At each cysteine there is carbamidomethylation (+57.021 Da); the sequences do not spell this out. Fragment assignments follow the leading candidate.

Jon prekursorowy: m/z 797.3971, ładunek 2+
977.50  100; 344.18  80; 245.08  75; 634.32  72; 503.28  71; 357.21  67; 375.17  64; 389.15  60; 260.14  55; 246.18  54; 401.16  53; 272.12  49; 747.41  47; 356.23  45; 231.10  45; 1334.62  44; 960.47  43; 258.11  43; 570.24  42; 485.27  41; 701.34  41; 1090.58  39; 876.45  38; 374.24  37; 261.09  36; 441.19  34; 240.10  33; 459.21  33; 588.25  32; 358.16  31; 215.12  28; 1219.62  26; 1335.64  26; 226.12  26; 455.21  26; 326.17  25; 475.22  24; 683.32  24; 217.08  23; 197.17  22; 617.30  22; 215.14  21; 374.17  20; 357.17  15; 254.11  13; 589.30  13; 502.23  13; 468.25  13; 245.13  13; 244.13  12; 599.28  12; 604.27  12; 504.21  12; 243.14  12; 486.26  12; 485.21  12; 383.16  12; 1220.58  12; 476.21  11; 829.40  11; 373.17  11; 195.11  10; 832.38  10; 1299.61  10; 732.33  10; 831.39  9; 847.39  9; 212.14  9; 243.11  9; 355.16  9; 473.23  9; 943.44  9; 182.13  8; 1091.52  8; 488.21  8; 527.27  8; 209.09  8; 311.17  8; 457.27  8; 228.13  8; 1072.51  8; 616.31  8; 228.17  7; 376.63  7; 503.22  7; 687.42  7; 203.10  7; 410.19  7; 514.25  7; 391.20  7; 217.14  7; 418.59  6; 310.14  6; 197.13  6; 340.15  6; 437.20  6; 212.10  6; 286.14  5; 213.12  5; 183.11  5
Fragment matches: 228.17 [y2-H2O+], 243.11 [b2-NH3+], 246.18 [y2+], 260.14 [b2+], 326.17 [internal-ELT-H2O], 340.15 [internal-DEL-H2O], 344.18 [internal-ELT], 355.16 [internal-KDE-H2O], 356.23 [y3-H2O+], 357.21 [y3-NH3+], 358.16 [internal-DEL], 373.17 [internal-KDE], 374.17 [internal-ELM], 374.24 [y3+], 375.17 [b3+], 389.15 [internal-MEQ], 457.27 [internal-LTEL], 459.21 [internal-DELT], 473.23 [internal-ELTE], 475.22 [internal-TELM], 485.27 [y4-H2O+], 486.26 [y4-NH3+], 503.28 [y4+], 504.21 [b4+], 589.30 [a5+], 599.28 [b5-H2O+], 616.31 [y5-H2O+], 617.30 [b5+], 634.32 [y5+], 747.41 [y6+], 847.39 [b7+], 876.45 [y7+], 943.44 [b8-NH3+], 960.47 [b8+], 977.50 [y8+], 1090.58 [y9+], 1091.52 [b9+], 1219.62 [y10+]
Match: MKDELTELMEQVK
Estimated confidence: confident, 99%
Mods: none | Calculated mass: 1592.7790 Da | Precursor mass error: +0.4 ppm | Bonds covered: 10 of 12 | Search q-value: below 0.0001 | Organism: Leishmania mexicana | Stretches of unproven order: M1-K2, V12-K13

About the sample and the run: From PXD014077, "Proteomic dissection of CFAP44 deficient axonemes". The sample analysed here came from Leishmania mexicana MHOM/GT/2001/U1103. The peptides result from digestion with trypsin. Acquisition: HCD on Q Exactive.